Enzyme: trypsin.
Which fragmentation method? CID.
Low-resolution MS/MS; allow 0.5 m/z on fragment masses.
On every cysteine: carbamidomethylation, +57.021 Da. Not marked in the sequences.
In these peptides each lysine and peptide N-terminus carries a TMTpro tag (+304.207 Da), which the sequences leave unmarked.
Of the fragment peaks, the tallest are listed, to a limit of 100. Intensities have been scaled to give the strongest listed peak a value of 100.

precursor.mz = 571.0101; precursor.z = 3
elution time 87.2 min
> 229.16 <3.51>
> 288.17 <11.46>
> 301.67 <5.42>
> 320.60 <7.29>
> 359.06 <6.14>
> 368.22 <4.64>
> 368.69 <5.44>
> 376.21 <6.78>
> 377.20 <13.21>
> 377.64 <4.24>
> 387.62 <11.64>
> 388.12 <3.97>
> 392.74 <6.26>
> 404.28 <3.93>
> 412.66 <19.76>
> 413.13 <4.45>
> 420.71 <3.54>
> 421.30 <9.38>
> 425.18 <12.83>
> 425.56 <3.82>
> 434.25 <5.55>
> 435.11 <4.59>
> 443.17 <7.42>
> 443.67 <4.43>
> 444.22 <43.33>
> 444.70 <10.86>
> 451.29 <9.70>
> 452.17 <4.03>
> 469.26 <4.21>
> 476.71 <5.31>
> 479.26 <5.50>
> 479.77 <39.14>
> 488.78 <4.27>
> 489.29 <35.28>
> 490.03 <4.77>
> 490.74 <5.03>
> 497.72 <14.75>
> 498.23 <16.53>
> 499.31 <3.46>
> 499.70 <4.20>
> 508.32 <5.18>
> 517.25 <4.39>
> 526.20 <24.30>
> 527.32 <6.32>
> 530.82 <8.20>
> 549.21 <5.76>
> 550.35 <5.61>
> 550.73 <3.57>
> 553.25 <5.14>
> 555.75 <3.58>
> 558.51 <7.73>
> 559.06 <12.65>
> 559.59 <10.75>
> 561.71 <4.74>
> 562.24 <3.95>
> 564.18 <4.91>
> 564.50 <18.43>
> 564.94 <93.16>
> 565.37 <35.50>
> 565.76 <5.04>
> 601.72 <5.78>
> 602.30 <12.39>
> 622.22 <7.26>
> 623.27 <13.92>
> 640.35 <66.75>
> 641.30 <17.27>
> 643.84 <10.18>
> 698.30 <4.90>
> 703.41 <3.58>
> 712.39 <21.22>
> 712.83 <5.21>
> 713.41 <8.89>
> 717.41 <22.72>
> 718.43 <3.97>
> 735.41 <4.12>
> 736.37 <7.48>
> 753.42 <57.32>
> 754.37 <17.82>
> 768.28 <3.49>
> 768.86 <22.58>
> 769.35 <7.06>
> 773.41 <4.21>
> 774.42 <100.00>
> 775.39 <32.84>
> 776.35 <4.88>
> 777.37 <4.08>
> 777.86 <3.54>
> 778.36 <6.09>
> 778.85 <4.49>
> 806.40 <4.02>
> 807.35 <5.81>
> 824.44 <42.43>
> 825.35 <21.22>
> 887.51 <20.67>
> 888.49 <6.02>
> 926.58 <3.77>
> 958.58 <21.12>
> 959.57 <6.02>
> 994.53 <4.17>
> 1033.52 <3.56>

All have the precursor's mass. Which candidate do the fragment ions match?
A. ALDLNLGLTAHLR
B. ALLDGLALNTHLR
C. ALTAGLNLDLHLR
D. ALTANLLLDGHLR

Choice B (ALLDGLALNTHLR). Tally of matched b and y ions: 9 for A, 22 for B, 10 for C and 12 for D.

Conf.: high
Assignments:
- 288.17: y2+
- 376.21: b1+
- 377.20: y6++
- 412.66: y7++
- 425.18: y3+
- 444.22: b6++
- 469.26: y8++
- 479.77: b7++
- 489.29: b2+
- 498.23: y9++
- 508.32: y4-H2O+
- 526.20: y4+
- 564.94: p-H2O+++
- 602.30: b3+
- 623.27: y5-NH3+
- 640.35: y5+
- 641.30: y5+ 13C
- 643.84: b10++
- 712.39: b11++
- 717.41: b4+
- 718.43: b4+ 13C
- 753.42: y6+
- 754.37: y6+ 13C
- 768.86: b12++
- 774.42: b5+
- 775.39: b5+ 13C
- 824.44: y7+
- 825.35: y7+ 13C
- 887.51: b6+
- 888.49: b6+ 13C
- 958.58: b7+
- 959.57: b7+ 13C
- 994.53: y9+